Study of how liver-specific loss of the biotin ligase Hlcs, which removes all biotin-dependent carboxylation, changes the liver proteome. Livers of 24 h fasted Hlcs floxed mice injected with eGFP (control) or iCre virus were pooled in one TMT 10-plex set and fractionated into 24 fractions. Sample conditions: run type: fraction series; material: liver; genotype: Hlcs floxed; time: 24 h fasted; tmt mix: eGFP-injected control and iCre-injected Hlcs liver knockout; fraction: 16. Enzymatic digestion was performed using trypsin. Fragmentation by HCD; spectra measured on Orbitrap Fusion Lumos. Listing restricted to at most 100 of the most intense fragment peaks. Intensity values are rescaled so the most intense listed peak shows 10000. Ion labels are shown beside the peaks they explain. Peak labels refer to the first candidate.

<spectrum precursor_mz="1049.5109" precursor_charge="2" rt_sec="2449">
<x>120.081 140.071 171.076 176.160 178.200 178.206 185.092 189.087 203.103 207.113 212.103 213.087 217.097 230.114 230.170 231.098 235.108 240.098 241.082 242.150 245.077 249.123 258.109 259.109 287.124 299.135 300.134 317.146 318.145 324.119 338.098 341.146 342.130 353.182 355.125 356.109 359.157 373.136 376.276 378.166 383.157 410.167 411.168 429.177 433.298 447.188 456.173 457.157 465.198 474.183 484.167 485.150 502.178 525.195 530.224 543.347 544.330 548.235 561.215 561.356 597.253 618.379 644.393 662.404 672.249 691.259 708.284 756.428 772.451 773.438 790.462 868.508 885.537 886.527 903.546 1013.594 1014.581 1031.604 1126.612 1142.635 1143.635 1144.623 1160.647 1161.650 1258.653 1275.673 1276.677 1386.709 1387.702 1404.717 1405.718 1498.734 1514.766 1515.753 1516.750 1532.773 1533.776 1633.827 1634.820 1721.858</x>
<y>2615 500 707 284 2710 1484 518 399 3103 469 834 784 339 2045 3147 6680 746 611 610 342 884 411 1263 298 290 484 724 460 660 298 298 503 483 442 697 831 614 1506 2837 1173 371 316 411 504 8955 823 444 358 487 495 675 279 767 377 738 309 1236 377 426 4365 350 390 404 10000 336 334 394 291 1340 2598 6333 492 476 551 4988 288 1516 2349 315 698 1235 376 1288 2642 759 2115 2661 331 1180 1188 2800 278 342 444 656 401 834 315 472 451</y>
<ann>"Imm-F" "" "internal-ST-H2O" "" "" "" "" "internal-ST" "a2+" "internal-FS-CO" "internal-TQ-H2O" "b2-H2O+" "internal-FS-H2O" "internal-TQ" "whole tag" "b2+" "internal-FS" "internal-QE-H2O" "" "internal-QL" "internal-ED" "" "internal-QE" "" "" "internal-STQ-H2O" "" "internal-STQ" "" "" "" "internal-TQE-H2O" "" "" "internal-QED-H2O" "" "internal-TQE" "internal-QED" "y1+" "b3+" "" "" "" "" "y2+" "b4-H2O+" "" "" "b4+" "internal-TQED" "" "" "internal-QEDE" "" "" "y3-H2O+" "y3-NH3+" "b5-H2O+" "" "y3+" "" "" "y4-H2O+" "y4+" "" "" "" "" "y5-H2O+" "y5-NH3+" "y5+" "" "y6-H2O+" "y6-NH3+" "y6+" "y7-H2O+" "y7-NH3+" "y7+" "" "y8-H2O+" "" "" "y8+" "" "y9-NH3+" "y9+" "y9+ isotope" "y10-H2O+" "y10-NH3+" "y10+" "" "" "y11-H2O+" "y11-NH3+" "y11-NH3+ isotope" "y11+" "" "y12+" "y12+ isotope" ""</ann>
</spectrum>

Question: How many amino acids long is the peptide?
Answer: 16 residues long.

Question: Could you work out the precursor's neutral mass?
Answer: Using (m/z − 1.00728) × 2, the mass is 2097.007 Da.

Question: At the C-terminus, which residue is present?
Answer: K, that is, lysine.

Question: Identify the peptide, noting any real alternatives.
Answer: TEFSTQEDEQLQTQGK(+229.16) [99%]

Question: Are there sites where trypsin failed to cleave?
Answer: No missed cleavages.

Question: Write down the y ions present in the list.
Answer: y1, y2, y3, y4, y5, y6, y7, y8, y9, y10, y11 and y12.

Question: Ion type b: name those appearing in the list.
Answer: b2, b3 and b4.

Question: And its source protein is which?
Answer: Phytanoyl-CoA dioxygenase domain-containing protein 1 (Phyhd1, Q9DB26), residues 51 to 66.